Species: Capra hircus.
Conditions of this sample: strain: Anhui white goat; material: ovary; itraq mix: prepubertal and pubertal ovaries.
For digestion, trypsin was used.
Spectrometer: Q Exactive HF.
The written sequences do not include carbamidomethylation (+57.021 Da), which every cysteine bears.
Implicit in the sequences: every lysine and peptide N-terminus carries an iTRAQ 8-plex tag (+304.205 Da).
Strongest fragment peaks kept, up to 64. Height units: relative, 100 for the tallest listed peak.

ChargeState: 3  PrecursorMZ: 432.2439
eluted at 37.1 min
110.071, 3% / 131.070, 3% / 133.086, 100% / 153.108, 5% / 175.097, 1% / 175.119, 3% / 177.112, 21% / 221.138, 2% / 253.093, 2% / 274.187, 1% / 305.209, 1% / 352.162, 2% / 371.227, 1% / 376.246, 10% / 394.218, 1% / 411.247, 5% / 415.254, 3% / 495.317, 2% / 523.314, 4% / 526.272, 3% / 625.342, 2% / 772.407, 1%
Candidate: AFFVDHVR (firm, 99%)
Modifications: only the fixed ones; Elemental formula: C54[13C]7H91N16[15N]O14; Monoisotopic mass: 1293.7137 Da; Error: -2.9 ppm; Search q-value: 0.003; Termini: one end was not made by the enzyme; Stretches of unproven order: none
Assignments:
110.071, 3% = imm H / 131.070, 3% = ? / 133.086, 100% = ? / 153.108, 5% = ? / 175.097, 1% = ? / 175.119, 3% = y1 / 177.112, 21% = ? / 221.138, 2% = ? / 253.093, 2% = ? / 274.187, 1% = y2 / 305.209, 1% = ? / 352.162, 2% = int VDH / 371.227, 1% = ? / 376.246, 10% = b1 / 394.218, 1% = y3-NH3 / 411.247, 5% = y3 / 415.254, 3% = ? / 495.317, 2% = a2 / 523.314, 4% = b2 / 526.272, 3% = y4 / 625.342, 2% = y5 / 772.407, 1% = y6